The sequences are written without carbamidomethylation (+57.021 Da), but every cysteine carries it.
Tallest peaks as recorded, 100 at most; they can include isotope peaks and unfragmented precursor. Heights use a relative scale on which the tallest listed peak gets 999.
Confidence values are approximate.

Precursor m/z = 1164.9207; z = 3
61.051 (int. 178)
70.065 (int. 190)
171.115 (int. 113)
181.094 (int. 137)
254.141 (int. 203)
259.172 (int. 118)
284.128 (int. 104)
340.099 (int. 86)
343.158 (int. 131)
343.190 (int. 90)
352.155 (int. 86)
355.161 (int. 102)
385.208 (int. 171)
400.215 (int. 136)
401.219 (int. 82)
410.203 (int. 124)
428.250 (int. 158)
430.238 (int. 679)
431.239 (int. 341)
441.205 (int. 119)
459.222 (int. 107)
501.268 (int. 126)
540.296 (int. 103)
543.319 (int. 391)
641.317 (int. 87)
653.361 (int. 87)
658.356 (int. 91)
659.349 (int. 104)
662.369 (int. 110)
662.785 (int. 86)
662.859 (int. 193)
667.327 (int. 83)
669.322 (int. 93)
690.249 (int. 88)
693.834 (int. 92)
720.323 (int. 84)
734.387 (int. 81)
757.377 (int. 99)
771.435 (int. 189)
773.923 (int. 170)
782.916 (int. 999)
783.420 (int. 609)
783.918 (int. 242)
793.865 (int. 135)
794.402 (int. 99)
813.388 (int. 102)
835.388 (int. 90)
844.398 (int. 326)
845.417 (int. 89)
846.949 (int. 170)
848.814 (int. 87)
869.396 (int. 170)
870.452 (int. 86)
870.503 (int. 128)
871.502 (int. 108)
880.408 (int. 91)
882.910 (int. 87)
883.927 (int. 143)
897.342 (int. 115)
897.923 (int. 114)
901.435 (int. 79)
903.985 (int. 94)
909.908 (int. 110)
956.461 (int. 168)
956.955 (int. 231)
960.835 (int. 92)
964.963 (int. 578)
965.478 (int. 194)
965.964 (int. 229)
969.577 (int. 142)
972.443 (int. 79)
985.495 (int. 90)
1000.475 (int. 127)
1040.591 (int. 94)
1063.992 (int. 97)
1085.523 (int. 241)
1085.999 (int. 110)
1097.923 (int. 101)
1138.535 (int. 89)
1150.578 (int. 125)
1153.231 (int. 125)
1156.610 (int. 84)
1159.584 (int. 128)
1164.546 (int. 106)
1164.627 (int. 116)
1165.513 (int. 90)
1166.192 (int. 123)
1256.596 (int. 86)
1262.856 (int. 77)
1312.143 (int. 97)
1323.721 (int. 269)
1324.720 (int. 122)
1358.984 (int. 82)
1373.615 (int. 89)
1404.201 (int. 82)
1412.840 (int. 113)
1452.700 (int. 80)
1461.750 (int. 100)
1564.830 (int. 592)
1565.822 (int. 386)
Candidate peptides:
  GITSAAANALDRDDGTGTLQPGSPADAVVLDIPSAR (99%)
Modified residues: none | Intensity explained: 60% | Bond coverage: 20 of 35 | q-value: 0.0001 | Precursor neutral mass: 3491.740 Da
Peak identities: 70.07 P immonium | 171.12 b2 | 355.16 int(PADA) | 385.21 int(DAVV) | 400.22 int(GTLQ) | 410.20 int(PGSPA) | 430.24 b5 | 431.24 b5 M+1 | 501.27 b6 | 543.32 y5 | 641.32 y6-NH3 | 653.36 y13-H2O 2+ | 658.36 y6 | 662.37 y13 2+ | 669.32 b8-NH3 | 734.39 y15 2+ | 757.38 b9 | 771.44 y7 | 773.92 y16-H2O 2+ | 782.92 y16 2+ | 783.42 y16 2+ M+1 | 783.92 y16 2+ M+2 | 793.87 b17 2+ | 835.39 b18-H2O 2+ | 844.40 b18 2+ | 846.95 y17 2+ | 870.45 b10 | 870.50 y8 | 871.50 y8 M+1 | 956.46 b20-NH3 2+ | 956.96 b20-NH3 2+ M+1 | 964.96 b20 2+ | 969.58 y9 | 985.50 b11 | 1040.59 y10 | 1085.52 b23 2+ | 1256.60 b13 | 1312.14 b28 2+ | 1323.72 y13 | 1324.72 y13 M+1 | 1404.20 y28 2+ | 1452.70 y29-NH3 2+ | 1564.83 y16 | 1565.82 y16 M+1

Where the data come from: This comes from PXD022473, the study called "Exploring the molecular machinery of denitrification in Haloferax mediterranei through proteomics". Origin (species): Haloferax mediterranei ATCC 33500. Conditions of this sample: strain: R-4 (ATCC 33500); material: membrane fraction (detergent micelles); genotype: wild type; treatment: anaerobic with 50 mM nitrate (denitrifying); time: 6 days anaerobic incubation; medium: 20% salt water with 0.5% yeast extract; extract: Triton X-100 solubilised membrane proteins; method: reversed-phase peptide LC, positive ESI QTOF, Auto MS/MS. The digest was prepared with trypsin. Precursors were fragmented using CID.